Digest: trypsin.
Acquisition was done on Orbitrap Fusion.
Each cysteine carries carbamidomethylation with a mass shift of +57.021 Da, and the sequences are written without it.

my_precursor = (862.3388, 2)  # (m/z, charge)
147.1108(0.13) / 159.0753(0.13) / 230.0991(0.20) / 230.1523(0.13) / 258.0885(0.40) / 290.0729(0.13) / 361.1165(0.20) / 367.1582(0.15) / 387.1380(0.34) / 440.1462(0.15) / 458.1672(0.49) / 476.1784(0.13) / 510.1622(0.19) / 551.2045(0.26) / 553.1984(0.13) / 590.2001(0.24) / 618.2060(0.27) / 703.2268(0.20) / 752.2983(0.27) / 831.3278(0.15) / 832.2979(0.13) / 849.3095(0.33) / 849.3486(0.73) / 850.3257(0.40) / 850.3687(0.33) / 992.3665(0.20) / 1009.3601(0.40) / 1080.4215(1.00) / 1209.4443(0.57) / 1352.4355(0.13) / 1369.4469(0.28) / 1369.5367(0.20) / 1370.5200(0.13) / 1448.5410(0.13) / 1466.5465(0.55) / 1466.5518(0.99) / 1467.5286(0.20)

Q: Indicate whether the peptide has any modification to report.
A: No, nothing to report.

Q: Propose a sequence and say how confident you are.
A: TGVPCEACPSNCEDK [0.99]

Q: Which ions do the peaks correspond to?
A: y1 (147.1108) | y4 (551.2045) | y6 (752.2983) | y7 (849.3486) | y8 (1009.3601) | y9 (1080.4215) | y10 (1209.4443) | y11 (1369.4469) | y12 (1466.5465) | b2 (159.0753) | y7-18 (831.3278) | y7-17 (832.2979) | y11-17 (1352.4355) | y12-18 (1448.5410) | a3 (230.1523) | internal PC (258.0885) | internal CEA (361.1165) | internal PCEA (458.1672) | internal PSNCED (703.2268)

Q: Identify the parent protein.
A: CRISP1 isoform 2 (CRISP1, A0A6D2X370, Pan troglodytes), residues 191 to 205 (other genes whose proteins hold it: 1).

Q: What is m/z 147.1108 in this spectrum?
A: Ion y1 is the peak at m/z 147.1108: the last residue (K), charge 1+.

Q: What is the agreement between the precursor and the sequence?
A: The calculated m/z is 862.3397, so the error is -1.0 ppm.